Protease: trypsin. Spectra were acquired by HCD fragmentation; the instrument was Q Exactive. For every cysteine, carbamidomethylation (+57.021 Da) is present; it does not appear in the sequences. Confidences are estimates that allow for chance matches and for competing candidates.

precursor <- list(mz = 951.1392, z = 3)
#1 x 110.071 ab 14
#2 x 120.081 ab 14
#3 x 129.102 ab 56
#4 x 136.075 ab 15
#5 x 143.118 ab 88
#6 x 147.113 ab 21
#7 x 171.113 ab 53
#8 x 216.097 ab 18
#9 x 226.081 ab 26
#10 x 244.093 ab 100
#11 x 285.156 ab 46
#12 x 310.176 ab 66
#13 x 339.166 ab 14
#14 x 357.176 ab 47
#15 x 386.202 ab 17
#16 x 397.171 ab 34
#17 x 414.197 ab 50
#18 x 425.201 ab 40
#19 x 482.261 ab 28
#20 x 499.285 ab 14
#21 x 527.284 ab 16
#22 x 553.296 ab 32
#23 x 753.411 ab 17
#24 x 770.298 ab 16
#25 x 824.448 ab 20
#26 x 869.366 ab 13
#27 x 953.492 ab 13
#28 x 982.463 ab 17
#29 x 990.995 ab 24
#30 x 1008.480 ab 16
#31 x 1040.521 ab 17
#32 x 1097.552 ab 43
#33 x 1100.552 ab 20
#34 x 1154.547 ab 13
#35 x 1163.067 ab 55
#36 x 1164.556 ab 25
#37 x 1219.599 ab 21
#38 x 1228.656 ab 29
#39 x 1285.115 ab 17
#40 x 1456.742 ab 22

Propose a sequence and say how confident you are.
GLNELMNVCQHVLDKFEASIKDYK [almost certain, 99%]

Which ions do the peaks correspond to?
147.11: y1; 310.18: y2; 425.20: y3; 553.30: y4; 753.41: y6; 824.45: y7; 953.49: y8; 1100.55: y9; 1228.66: y10; 991.00: y16++; 1040.52: y17++; 1097.55: y18++; 1163.07: y19++; 1219.60: y20++; 171.11: b2; 285.16: b3; 414.20: b4; 527.28: b5; 129.10: y1-H2O; 1154.55: y19-NH3++; 397.17: b4-NH3; 143.12: a2; 386.20: a4; 499.29: a5; 216.10: internal NE-CO; 226.08: internal NE-H2O; 244.09: internal NE; 339.17: internal LNE-H2O; 357.18: internal LNE; 110.07: imm H; 120.08: imm F; 136.08: imm Y

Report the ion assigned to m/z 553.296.
You are looking at y4 at m/z 553.296, which corresponds to the last 4 residues (KDYK), charge 1+.

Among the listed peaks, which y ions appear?
y1, y2, y3, y4, y6, y7, y8, y9, y10, y16, y17, y18, y19 and y20.

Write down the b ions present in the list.
b2, b3, b4 and b5.

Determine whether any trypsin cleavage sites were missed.
2, after K15 and K21.